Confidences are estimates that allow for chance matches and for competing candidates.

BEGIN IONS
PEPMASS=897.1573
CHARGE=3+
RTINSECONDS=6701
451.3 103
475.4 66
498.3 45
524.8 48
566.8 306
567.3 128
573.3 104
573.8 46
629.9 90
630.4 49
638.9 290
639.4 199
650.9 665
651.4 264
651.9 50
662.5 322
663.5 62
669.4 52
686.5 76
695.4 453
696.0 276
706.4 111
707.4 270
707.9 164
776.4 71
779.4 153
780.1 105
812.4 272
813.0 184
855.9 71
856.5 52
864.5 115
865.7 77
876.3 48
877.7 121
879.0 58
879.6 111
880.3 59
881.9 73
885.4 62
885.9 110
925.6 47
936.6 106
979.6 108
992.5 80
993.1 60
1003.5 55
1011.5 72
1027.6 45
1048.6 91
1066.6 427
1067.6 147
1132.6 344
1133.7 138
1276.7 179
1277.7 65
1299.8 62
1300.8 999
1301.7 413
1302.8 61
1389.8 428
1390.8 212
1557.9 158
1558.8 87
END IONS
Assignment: [TMTpro]-GLSSGWSSPLLPAPVC[Carbamidomethyl]NPNK[TMTpro] (prob. 99%)
PTMs: a TMTpro tag on the N-terminus, carbamidomethylation on C16 and a TMTpro tag on K20
Molecular formula: C108[13C]14H195N27[15N]4O34S
Monoisotopic mass: 2688.4555 Da
Explained intensity: 73%
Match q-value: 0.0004
Assignments: {"451.3": "y1", "475.4": "b2", "566.8": "y7++", "629.9": "b10-H2O++", "638.9": "b10++", "650.9": "y9++", "662.5": "y3", "663.5": "y3 13C", "686.5": "b11-H2O++", "695.4": "b11++", "706.4": "b5", "707.4": "y10++", "776.4": "y4", "779.4": "b13++", "812.4": "y12++", "855.9": "y13++", "864.5": "a6", "877.7": "b15++", "936.6": "y5", "979.6": "b7", "992.5": "y15++", "1048.6": "b8-H2O", "1066.6": "b8", "1067.6": "b8 13C", "1132.6": "y7", "1133.7": "y7 13C", "1276.7": "b10", "1277.7": "b10 13C", "1300.8": "y9", "1301.7": "y9 13C", "1389.8": "b11", "1390.8": "b11 13C", "1557.9": "b13", "1558.8": "b13 13C"}

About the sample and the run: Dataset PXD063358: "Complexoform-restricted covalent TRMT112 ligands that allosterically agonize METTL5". Sample source (organism): Homo sapiens. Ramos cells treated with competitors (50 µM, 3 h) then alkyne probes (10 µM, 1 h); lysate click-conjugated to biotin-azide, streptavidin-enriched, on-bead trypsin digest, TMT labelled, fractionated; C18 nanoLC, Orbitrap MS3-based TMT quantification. Sample details: strain: Ramos; material: cells; extract: streptavidin enrichment of probe-labelled proteins (protein-directed ABPP); method: TMT multiplex, MS3, Orbitrap; multiplexed conditions: DMSO or competitors FWG-1A, FWG-1B, FWG-2A, FWG-2B (50 µM, 3 h) followed by alkyne probes FWG-3A, FWG-3B, FWG-4A, FWG-4B (10 µM, 1 h); fraction: 01. Digestion protease: trypsin. The method of fragmentation was CID. Fragment masses are of low resolution, good to about 0.5 m/z.